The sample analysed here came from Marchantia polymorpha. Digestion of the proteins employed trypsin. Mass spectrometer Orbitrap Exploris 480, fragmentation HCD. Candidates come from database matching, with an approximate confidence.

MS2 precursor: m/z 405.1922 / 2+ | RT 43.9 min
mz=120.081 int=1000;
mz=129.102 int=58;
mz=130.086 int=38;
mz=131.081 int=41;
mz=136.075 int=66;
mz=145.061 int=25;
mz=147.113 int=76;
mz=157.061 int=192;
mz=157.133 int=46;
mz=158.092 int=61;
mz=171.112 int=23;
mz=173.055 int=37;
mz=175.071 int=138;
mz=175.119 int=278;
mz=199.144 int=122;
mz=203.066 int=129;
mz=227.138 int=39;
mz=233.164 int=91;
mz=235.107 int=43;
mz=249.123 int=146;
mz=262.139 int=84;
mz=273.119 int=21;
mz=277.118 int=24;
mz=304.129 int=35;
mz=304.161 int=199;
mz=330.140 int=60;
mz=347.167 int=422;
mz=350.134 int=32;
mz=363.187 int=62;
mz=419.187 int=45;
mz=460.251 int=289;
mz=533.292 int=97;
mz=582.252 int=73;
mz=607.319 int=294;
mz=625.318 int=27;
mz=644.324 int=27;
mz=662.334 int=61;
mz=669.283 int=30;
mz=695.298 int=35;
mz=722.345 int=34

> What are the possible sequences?
SDFIGDR
ID confidence: very high, 98%

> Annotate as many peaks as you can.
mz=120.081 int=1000 imm F;
mz=129.102 int=58 ?;
mz=130.086 int=38 ?;
mz=131.081 int=41 ?;
mz=136.075 int=66 ?;
mz=145.061 int=25 GD-CO internal;
mz=147.113 int=76 ?;
mz=157.061 int=192 ?;
mz=157.133 int=46 ?;
mz=158.092 int=61 y1-NH3;
mz=171.112 int=23 IG internal;
mz=173.055 int=37 GD internal;
mz=175.071 int=138 a2;
mz=175.119 int=278 y1;
mz=199.144 int=122 ?;
mz=203.066 int=129 b2;
mz=227.138 int=39 ?;
mz=233.164 int=91 ?;
mz=235.107 int=43 ?;
mz=249.123 int=146 ?;
mz=262.139 int=84 ?;
mz=273.119 int=21 y2-NH3;
mz=277.118 int=24 ?;
mz=304.129 int=35 ?;
mz=304.161 int=199 y5++;
mz=330.140 int=60 y3-NH3;
mz=347.167 int=422 y3;
mz=350.134 int=32 b3;
mz=363.187 int=62 ?;
mz=419.187 int=45 ?;
mz=460.251 int=289 y4;
mz=533.292 int=97 ?;
mz=582.252 int=73 ?;
mz=607.319 int=294 y5;
mz=625.318 int=27 ?;
mz=644.324 int=27 ?;
mz=662.334 int=61 ?;
mz=669.283 int=30 ?;
mz=695.298 int=35 ?;
mz=722.345 int=34 y6